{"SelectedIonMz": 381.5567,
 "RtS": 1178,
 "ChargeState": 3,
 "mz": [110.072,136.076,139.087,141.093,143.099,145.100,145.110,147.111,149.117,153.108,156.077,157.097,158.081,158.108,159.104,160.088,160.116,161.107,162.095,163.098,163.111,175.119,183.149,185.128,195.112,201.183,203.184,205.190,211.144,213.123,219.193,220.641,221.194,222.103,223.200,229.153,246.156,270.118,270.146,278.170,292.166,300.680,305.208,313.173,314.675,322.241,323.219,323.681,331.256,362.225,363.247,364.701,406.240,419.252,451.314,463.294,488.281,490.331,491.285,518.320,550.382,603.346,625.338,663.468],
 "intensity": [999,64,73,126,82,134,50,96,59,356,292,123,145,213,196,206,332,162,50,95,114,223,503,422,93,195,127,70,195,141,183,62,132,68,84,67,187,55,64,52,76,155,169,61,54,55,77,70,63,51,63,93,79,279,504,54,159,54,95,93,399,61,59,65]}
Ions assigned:
110.072  imm H
175.119  y_1
246.156  y_2
313.173  y_5^2
419.252  b_1
488.281  y_4
490.331  a_2
518.320  b_2
625.338  y_5
Assignment: [+304.2054]-NVHLEAR
Confidence in the match: very likely, 95%
Lower-ranked matches: none in contention
Calculated mass: 1141.6511 Da
Explained intensity: 22%
Bonds covered: 5 of 6
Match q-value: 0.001

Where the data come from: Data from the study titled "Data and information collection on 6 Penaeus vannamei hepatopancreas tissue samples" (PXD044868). Organism: Penaeus vannamei. The sample: material: hepatopancreas; treatment: white spot syndrome virus infection; time: 12 h post infection. The protein sample was treated with trypsin for digestion. MS/MS acquired on Q Exactive HF.